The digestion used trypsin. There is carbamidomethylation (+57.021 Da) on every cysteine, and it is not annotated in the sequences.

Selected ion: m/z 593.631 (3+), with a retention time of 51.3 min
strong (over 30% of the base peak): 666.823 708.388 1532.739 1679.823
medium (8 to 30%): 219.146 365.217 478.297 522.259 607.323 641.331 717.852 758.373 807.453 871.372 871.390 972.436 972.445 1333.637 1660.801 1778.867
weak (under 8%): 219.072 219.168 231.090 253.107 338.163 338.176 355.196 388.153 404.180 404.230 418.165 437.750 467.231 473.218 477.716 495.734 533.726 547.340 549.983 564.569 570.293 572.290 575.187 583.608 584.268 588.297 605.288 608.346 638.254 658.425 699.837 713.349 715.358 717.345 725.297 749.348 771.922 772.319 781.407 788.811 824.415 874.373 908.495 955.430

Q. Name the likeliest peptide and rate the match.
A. VFVTHGDDTVTEIFAK, 99%

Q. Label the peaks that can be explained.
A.
708.39,y6
1532.74,y14
1679.82,y15
666.82,y12^2+
365.22,y3
478.30,y4
972.45,b9
758.37,y14-NH3^2+
807.45,y7
641.33,b6
871.39,b8
219.15,a2
404.23,y7^2+
477.72,b9-H2O^2+
908.50,y8
717.35,y13^2+

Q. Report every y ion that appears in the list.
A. y3, y4, y6, y7, y8, y12, y13, y14 and y15.

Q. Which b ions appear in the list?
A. b6, b8 and b9.

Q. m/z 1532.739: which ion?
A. The peak at m/z 1532.739 is y14: the last 14 residues (VTHGDDTVTEIFAK), charge 1+.

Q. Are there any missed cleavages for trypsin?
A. None.